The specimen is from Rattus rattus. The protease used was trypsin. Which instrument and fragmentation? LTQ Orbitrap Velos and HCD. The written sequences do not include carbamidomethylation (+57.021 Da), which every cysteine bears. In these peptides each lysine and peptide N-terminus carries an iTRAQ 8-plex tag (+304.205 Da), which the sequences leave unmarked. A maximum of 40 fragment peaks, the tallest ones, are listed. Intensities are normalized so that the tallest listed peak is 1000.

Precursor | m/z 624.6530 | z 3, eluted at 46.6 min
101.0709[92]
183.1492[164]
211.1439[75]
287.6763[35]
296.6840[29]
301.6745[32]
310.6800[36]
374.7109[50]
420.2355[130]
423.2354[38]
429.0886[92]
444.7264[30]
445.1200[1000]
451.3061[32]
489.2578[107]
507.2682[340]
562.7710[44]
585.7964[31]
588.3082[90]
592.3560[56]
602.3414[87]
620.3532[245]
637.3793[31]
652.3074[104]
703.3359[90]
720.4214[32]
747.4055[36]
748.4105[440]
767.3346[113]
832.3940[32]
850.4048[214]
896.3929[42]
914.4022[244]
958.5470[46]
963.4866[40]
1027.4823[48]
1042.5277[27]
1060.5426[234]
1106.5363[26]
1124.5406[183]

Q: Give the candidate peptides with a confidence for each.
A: DSIQPLFDTQM(+15.99)TR
Conf.: 99%
Competing matches: n/a

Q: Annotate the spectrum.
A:
  652.3074 y5
  767.3346 y6
  914.4022 y7
  1027.4823 y8
  1124.5406 y9
  562.7710 y9^2
  420.2355 b1
  507.2682 b2
  620.3532 b3
  748.4105 b4
  958.5470 b6
  588.3082 y5-64
  703.3359 y6-64
  850.4048 y7-64
  896.3929 y7-18
  963.4866 y8-64
  1060.5426 y9-64
  1106.5363 y9-18
  489.2578 b2-18
  602.3414 b3-18
  592.3560 a3
  720.4214 a4
  183.1492 internal-PL-28
  211.1439 internal-PL
  101.0709 immonium Q

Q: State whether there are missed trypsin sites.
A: Zero.